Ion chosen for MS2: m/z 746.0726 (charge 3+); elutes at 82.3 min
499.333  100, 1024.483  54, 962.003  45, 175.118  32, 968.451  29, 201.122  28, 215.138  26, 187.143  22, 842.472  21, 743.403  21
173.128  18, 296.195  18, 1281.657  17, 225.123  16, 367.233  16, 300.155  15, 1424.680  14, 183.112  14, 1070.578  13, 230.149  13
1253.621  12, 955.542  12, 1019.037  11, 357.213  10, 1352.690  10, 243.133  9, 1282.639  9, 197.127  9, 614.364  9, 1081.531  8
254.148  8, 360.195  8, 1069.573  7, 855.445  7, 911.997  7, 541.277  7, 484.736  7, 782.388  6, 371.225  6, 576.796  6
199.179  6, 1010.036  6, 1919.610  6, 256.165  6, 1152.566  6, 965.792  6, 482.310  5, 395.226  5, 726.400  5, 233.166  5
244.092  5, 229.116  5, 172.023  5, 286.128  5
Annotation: 175.118 [y1 +R]; 499.333 [y4 +PVK]; 614.364 [y5 +D]; 743.403 [y6 +E]; 842.472 [y7 +V]; 955.542 [y8 +L]; 1070.578 [y9 +D]; 962.003 [y16++]; 201.122 [b2 +VT]; 1281.657 [b11]; 482.310 [y4-NH3]; 1010.036 [y17-NH3++]; 183.112 [b2-H2O]; 296.195 [b3-H2O]; 173.128 [a2]; 187.143 [internal-TI-CO]; 197.127 [internal-PV]; 215.138 [internal-TI]; 229.116 [internal-DL]; 782.388 [internal-PDRWNL]
First choice: VTIPDRWNLADLVEDPVKR
Reliability: 99%
Modifications: none | Chemical formula: C100H162N28O30 | Theoretical neutral mass: 2235.2012 Da | Error: -2.3 ppm | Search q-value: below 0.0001 | From protein: Putative Oligoendopeptidase F (NITMOv2_3603, A0A0K2GGB6) | Residues: 18-36 | Taxon: Nitrospira moscoviensis | Observed mass: 2235.196 Da | Stretches of unproven order: V1-T2, P4-A10, P16-K18
Probably mixed in: ELGILTVGVVTKPFQYEGQR [z=3] - 243.133 [b2]; 300.155 [b3]; 360.195 [y3]; 1024.483 [y8]; 1253.621 [y10]; 1352.690 [y11]

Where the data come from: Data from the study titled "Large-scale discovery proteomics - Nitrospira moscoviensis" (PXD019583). Sample organism: Nitrospira moscoviensis. Recorded for this sample: run type: fraction series; strain: M-1; genome: NZ_CP011801.1; material: cells; medium: NOB mineral salts medium with nitrite; setting: membrane bioreactor, steady state; extract: soluble protein fraction, high pH reversed-phase fractionated; fraction: high pH fraction 8. Digestion was done with trypsin. Spectra were acquired on Q Exactive.